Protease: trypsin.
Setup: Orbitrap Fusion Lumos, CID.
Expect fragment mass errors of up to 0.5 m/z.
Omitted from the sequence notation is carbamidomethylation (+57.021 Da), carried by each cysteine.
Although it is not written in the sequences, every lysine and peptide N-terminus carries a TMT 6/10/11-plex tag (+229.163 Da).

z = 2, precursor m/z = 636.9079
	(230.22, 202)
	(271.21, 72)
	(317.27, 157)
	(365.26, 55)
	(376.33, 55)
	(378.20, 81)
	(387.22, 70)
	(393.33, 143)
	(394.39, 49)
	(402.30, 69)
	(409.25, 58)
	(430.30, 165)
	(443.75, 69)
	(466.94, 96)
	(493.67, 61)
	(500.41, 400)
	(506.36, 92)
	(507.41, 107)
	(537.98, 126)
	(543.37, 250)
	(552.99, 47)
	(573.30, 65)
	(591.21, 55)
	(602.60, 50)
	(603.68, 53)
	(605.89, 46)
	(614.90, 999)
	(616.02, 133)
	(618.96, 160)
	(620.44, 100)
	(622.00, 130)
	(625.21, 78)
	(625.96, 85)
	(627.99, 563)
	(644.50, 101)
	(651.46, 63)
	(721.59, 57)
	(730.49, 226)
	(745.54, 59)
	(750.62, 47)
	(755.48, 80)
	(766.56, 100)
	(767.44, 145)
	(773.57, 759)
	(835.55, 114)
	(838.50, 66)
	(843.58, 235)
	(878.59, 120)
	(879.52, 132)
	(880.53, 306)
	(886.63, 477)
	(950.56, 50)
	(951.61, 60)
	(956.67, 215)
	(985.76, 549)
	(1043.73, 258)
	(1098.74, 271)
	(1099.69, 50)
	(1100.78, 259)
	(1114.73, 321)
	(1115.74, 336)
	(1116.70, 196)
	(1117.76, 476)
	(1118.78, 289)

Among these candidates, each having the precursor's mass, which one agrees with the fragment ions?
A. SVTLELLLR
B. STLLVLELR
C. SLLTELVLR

Answer C: SLLTELVLR.

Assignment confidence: confident
Peak assignments: 387.22 = y3 +VLR, 500.41 = y4 +L, 730.49 = y6 +TE, 843.58 = y7 +L, 956.67 = y8 +L, 317.27 = b1 +S, 430.30 = b2 +L, 543.37 = b3 +L, 644.50 = b4 +T, 773.57 = b5 +E, 886.63 = b6 +L, 985.76 = b7 +V, 1098.74 = b8 +L, 271.21 = y2-NH3, 755.48 = b5-H2O, 402.30 = a2, 745.54 = a5, 627.99 = p-H2O^2+, 1099.69 = b8 isotope